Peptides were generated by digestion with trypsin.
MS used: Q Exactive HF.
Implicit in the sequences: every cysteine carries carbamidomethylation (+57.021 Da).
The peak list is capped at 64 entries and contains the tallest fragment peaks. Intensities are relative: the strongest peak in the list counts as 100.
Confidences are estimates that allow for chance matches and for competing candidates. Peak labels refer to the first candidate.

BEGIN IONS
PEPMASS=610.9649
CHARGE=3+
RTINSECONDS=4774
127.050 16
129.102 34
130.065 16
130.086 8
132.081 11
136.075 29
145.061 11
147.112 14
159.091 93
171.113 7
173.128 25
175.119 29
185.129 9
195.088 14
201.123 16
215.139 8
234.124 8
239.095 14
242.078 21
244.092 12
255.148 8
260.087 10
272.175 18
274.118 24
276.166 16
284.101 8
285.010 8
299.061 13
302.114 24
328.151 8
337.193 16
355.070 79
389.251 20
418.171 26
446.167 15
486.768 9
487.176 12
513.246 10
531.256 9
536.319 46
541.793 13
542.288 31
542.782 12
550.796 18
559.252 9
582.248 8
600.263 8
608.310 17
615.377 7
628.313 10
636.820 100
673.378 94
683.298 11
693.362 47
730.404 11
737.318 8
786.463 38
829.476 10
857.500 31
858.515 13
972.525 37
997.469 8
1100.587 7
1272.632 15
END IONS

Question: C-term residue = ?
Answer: Arginine, i.e. R.

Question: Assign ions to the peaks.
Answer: y1 at 175.119; y2 at 276.166; y3 at 389.251; y4 at 536.319; y5 at 673.378; y5 2+ at 337.193; y6 at 786.463; y7 at 857.500; y8 at 972.525; y8 2+ at 486.768; y9 at 1100.587; y9 2+ at 550.796; y10 2+ at 608.310; y11 at 1272.632; y11 2+ at 636.820; y12 2+ at 693.362; b2 at 145.061; b3 at 260.087; b4 at 446.167; b5 at 559.252; y9-H2O 2+ at 541.793; y9-NH3 2+ at 542.288; y11-NH3 2+ at 628.313; b2-H2O at 127.050; b3-H2O at 242.078; a4 at 418.171; a5 at 531.256; internal-LG at 171.113; internal-AI at 185.129; internal-LT at 215.139; internal-DQ at 244.092; internal-DW-CO at 274.118; internal-DW at 302.114; immonium W at 159.091

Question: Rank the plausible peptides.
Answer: GSDWLGDQDAIHFLTR
Reliability: 0.99
Other contenders: none in contention

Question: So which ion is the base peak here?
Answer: For m/z 636.820, the assignment is y11 2+: the last 11 residues (GDQDAIHFLTR), charge 2+.

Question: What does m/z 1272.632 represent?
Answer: For m/z 1272.632, the assignment is y11: the last 11 residues (GDQDAIHFLTR), charge 1+.